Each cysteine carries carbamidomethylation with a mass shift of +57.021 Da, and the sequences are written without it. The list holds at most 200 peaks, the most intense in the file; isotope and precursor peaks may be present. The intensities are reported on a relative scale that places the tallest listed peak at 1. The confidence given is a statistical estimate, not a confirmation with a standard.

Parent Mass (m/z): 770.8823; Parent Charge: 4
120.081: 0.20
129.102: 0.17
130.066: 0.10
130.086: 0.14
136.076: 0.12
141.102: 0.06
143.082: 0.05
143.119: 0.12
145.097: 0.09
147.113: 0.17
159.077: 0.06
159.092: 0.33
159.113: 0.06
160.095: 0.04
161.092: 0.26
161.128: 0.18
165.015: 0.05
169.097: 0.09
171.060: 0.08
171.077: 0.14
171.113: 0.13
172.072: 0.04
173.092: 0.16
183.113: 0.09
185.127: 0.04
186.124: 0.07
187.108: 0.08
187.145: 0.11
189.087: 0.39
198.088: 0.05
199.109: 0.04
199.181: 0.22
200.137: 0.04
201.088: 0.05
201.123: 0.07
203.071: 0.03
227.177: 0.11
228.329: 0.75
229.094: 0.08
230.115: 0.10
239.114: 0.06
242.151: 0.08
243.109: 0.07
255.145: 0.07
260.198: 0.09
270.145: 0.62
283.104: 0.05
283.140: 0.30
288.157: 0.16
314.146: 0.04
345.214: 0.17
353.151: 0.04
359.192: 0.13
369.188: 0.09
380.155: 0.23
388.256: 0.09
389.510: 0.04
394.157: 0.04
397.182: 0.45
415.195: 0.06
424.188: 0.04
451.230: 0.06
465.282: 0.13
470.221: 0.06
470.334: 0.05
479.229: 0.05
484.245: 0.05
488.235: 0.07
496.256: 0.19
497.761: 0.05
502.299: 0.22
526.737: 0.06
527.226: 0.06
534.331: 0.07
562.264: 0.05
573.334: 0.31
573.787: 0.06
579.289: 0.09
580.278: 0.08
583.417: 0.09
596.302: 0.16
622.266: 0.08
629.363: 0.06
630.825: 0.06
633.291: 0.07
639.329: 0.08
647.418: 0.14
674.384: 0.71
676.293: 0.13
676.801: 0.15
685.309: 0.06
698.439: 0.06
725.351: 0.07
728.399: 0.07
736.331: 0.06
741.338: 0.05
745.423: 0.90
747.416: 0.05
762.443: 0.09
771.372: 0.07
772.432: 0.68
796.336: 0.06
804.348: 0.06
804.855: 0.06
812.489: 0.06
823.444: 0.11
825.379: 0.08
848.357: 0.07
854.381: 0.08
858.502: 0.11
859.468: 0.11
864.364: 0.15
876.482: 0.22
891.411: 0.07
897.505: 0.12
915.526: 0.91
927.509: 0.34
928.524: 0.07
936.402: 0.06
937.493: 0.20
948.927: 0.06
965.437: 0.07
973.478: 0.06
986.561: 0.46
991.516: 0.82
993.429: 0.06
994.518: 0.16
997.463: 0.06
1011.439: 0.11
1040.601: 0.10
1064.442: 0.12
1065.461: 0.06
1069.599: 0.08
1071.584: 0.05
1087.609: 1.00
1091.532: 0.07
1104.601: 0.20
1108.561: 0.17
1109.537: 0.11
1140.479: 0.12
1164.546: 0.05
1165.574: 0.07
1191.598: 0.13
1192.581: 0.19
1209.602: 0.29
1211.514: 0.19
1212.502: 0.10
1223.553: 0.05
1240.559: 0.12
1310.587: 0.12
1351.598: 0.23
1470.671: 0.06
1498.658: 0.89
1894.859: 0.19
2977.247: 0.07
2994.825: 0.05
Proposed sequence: TSVAEYYASHNQFPANNVTAGLATANQIK
Certainty: very strong
Mods: none
Formula: C135H206N38O45
Explained intensity: 50%
Backbone bonds with an ion: 18 of 28
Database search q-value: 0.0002
Peak annotations: 147.113 y1 | 260.198 y2 | 388.256 y3 | 502.299 y4 | 573.334 y5 | 674.384 y6 | 745.423 y7 | 858.502 y8 | 915.526 y9 | 986.561 y10 | 1087.609 y11 | 189.087 b2 | 288.157 b3 | 359.192 b4 | 488.235 b5 | 1351.598 b12 | 676.293 b12^2+ | 1498.658 b13 | 1894.859 b17 | 997.463 b18^2+ | 129.102 y1-H2O | 130.086 y1-NH3 | 728.399 y7-NH3 | 897.505 y9-H2O | 1069.599 y11-H2O | 171.077 b2-H2O | 270.145 b3-H2O | 470.221 b5-H2O | 633.291 b6-H2O | 161.092 a2 | 1470.671 a13 | 141.102 int(PA-CO) | 143.119 int(VA-CO) | 145.097 int(TA-CO) | 159.077 int(AS) | 159.113 int(SV-CO) | 169.097 int(PA) | 171.113 int(VA) | 173.092 int(TA) | 183.113 int(VT-H2O) | 185.127 int(LA) | 187.108 int(SV) | 201.088 int(AE) | 201.123 int(VT) | 229.094 int(NN) | 230.115 int(TAG) | 242.151 int(QI) | 243.109 int(NQ) | 283.140 int(PAN) | 314.146 int(ANQ) | 397.182 int(PANN) | 415.195 int(TANQ) | 120.081 Imm-F | 136.076 Imm-Y | 676.801 b12^2+ 13C

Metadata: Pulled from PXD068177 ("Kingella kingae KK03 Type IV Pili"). Sample from Kingella kingae PYKK081. Pili sheared from plate-grown bacteria, ultracentrifuged and ammonium sulfate precipitated; PreOmics iST in-solution LysC/trypsin digestion; nano UPLC on Orbitrap Exploris 480, data-dependent acquisition; MaxQuant search. Experimental condition: strain: KK03; genotype: wild type; material: purified type IV pili; medium: chocolate agar. Peptides were produced with trypsin as the protease. The instrument in this experiment was Orbitrap Exploris 480.